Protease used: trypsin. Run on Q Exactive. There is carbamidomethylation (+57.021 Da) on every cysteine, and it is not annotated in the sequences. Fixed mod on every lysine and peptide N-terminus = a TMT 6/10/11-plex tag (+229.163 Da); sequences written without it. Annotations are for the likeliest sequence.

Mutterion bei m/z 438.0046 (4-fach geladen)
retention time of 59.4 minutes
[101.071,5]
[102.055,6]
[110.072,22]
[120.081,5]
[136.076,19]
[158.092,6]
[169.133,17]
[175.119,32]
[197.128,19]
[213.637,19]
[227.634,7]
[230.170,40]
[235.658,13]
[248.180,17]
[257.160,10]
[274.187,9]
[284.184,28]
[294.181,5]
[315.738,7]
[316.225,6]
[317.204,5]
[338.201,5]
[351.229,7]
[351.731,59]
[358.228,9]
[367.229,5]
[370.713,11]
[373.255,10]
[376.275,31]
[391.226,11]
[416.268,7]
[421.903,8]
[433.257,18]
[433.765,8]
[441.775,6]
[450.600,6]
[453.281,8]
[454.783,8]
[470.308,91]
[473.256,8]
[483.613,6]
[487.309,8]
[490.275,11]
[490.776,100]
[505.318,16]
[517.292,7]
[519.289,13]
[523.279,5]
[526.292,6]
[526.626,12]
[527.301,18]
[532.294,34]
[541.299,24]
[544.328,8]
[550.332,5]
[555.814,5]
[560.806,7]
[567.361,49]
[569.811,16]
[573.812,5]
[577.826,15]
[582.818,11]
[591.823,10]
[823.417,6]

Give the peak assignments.
mz,ion
136.08,Y immonium
158.09,y1-NH3
169.13,internal PV-CO
175.12,y1
197.13,internal PV
230.17,intact tag
235.66,y4++
257.16,y2-NH3
274.19,y2
284.18,y5++
294.18,internal PPV
351.73,b2++
373.26,y3
453.28,y4-NH3
470.31,y4
490.78,b4++
532.29,b5-H2O++
541.30,b5++
550.33,y5-NH3
567.36,y5
582.82,b6-H2O++
591.82,b6++

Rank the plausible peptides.
#1 KDYDTTPPVVR: 99%

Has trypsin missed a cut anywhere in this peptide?
Missed cleavages: 1; C-terminal to K1.

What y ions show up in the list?
y1, y2, y3, y4 and y5.

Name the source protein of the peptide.
Complement C3 (C3, Q2UVX4), residues 1243 to 1253; number of other genes with the same peptide: 1.